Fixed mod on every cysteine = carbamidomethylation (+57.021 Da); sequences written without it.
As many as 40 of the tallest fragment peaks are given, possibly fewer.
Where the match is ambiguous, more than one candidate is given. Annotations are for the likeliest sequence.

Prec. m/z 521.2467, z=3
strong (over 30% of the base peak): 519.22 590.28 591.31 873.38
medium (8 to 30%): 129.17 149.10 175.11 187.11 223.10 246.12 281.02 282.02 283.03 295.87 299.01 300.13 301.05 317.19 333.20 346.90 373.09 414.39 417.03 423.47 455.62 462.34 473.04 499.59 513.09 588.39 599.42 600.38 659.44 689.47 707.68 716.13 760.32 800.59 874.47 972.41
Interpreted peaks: 590.28 (y6) | 519.22 (y5) | 873.38 (b8) | 591.31 (y6 13C) | 874.47 (b8 13C) | 462.34 (y4) | 760.32 (b7) | 333.20 (y3) | 689.47 (y7) | 972.41 (b9) | 187.11 (b2) | 175.11 (y1) | 317.19 (a4) | 246.12 (y2) | 295.87 (y6(2+))
Top candidate: GETGHYDIVAGESAR
Confidence in the match: 99%
Elemental formula: C65H100N20O25 | Calculated mass: 1560.7168 Da | Mass error: +0.9 ppm | Explained intensity: 56% | Bond coverage: 9 of 14 | From protein: 6,7-dimethyl-8-ribityllumazine synthase (ribH, A9VYV8) | Observed mass: 1560.718 Da | Stretches of unproven order: G1-E2, T3-D7

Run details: Species sampled: Methylorubrum extorquens PA1. The sample: strain: PA1; material: bacterial cells. The sample was digested using trypsin. Instrument = Orbitrap Fusion; fragmentation = HCD. Fragments were measured at unit resolution, so match them within 0.5 m/z.